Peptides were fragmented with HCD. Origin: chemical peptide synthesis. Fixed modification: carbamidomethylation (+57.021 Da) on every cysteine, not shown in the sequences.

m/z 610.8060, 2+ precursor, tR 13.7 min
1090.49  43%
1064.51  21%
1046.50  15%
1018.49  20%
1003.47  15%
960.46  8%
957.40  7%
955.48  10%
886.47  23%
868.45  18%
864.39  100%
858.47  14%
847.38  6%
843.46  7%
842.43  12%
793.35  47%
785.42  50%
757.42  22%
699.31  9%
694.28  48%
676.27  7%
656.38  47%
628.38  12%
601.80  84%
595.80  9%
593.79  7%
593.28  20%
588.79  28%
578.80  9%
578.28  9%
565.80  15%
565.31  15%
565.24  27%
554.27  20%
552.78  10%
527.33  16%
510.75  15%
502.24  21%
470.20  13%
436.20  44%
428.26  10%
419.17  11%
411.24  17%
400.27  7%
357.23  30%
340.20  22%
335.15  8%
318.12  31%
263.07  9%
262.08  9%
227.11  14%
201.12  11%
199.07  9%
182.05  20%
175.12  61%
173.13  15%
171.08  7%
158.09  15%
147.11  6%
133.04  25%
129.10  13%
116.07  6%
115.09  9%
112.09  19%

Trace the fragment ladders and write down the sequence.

The neutral mass calculated from the precursor m/z 610.8060 and charge 2+ is 1219.597 Da.

From the C-terminus, the y series, with water plus one proton (19.018) as its origin:
y1 175.12: +156.10 = R
y2 335.15: +160.03 = C(+57.02)
y3 436.20: +101.05 = T
y4 565.24: +129.04 = E
y5 694.28: +129.04 = E
y6 793.35: +99.07 = V
y7 864.39: +71.04 = A
The gap from the last y ion to the whole peptide (MH+) is 356.21, which corresponds to an unresolved gap

Starting from a proton (1.007), the b series reads from the N-terminus:
b2 201.12: +200.11 = a gap consistent with L/I + S, or T + V
b3 357.23: +156.11 = R
b4 428.26: +71.03 = A
b5 527.33: +99.07 = V
b6 656.38: +129.05 = E
b7 785.42: +129.04 = E
b8 886.47: +101.05 = T
b9 1046.50: +160.03 = C(+57.02)
The last b ion falls 156.09 short of MH+ minus water, which corresponds to R

The steps fix [200.11 Da]RAVEETCR, where a mass stands for residues that they leave open.

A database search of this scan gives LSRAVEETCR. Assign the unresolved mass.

- LS: calculated 200.116, observed 200.11
Its calculated mass is 1219.598 Da, and the precursor gives 1219.597.

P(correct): 99%
Peak annotations: [(112.09, "immonium R-NH3"), (133.04, "immonium C(cam)"), (158.09, "y(1)-NH3"), (173.13, "a(2)"), (175.12, "y(1)"), (201.12, "b(2)"), (262.08, "internal TC"), (318.12, "y(2)-NH3"), (335.15, "y(2)"), (340.20, "b(3)-NH3"), (357.23, "b(3)"), (400.27, "a(4)"), (411.24, "b(4)-NH3"), (419.17, "y(3)-NH3"), (428.26, "b(4)"), (436.20, "y(3)"), (502.24, "y(8)-NH3++"), (510.75, "y(8)++"), (527.33, "b(5)"), (554.27, "y(9)++"), (565.24, "y(4)"), (601.80, "precursor-H2O++"), (628.38, "a(6)"), (656.38, "b(6)"), (676.27, "y(5)-H2O"), (694.28, "y(5)"), (757.42, "a(7)"), (785.42, "b(7)"), (793.35, "y(6)"), (858.47, "a(8)"), (864.39, "y(7)"), (868.45, "b(8)-H2O"), (886.47, "b(8)"), (1003.47, "y(8)-NH3"), (1018.49, "a(9)"), (1046.50, "b(9)"), (1090.49, "y(9)-NH3")]